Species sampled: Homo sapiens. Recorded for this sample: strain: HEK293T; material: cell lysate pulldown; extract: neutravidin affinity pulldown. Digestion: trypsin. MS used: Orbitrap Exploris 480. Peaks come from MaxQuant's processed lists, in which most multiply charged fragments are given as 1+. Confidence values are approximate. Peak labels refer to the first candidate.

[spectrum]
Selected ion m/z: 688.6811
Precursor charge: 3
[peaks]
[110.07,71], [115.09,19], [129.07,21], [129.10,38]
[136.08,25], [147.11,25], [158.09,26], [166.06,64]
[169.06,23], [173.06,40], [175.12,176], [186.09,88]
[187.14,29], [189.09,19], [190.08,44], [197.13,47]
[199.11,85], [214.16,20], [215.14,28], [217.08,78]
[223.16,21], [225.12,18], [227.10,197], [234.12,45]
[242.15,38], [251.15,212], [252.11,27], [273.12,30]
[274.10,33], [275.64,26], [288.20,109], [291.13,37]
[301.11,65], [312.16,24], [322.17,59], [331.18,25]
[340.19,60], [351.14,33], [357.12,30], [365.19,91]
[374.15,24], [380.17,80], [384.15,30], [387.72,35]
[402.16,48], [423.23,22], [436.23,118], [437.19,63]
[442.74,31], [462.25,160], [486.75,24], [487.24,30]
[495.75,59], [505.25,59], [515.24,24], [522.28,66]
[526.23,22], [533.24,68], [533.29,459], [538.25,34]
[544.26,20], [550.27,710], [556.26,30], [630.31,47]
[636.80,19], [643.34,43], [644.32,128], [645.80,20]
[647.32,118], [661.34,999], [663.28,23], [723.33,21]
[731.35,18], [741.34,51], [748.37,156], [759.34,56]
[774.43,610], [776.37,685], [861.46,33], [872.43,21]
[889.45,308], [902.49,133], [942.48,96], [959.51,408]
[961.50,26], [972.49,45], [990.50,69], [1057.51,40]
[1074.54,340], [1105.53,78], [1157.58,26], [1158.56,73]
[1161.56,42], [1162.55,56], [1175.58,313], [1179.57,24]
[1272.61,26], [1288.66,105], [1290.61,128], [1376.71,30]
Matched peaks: none
Match: no confident match
Precursor neutral mass: 2063.021 Da